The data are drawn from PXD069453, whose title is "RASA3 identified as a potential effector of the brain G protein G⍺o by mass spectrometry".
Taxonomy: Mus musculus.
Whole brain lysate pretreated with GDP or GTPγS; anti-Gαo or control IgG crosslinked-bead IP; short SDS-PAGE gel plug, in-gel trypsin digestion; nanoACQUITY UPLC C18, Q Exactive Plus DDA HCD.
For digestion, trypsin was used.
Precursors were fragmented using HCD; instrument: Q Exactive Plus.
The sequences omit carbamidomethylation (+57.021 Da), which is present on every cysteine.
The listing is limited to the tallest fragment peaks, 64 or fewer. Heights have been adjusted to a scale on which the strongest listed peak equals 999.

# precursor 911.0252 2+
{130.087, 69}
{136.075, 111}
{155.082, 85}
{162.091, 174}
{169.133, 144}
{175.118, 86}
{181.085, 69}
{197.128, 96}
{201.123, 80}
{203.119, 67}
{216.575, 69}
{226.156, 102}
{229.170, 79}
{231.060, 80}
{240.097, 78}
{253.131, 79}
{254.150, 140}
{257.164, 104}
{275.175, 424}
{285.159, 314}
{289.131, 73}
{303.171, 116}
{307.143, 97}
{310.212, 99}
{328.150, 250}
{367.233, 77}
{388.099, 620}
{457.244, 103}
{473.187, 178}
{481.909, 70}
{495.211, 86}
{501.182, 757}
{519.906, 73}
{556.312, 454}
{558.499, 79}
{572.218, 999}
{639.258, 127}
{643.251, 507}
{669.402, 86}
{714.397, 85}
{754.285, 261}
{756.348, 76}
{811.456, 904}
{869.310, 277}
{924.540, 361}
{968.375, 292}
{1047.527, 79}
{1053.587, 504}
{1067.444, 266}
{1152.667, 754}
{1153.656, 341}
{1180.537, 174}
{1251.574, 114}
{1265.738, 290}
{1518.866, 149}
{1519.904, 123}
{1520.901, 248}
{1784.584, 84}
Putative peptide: (ac)-FLGPVIVEIPHFAALR [0.75] or something else [0.25]
Observed mass: 1820.036 Da
Matched peaks: {"a1+": 162.091, "y1+": 175.118, "GPV internal": 254.150, "a2+": 275.175, "b2-H2O+": 285.159, "b2+": 303.171, "PVI internal": 310.212, "LGPV internal": 367.233, "b4+": 457.244, "b5+": 556.312, "b6+": 669.402, "y6+": 714.397, "y7+": 811.456, "y8+": 924.540, "y9+": 1053.587, "y10+": 1152.667, "y11+": 1265.738, "y14+": 1518.866}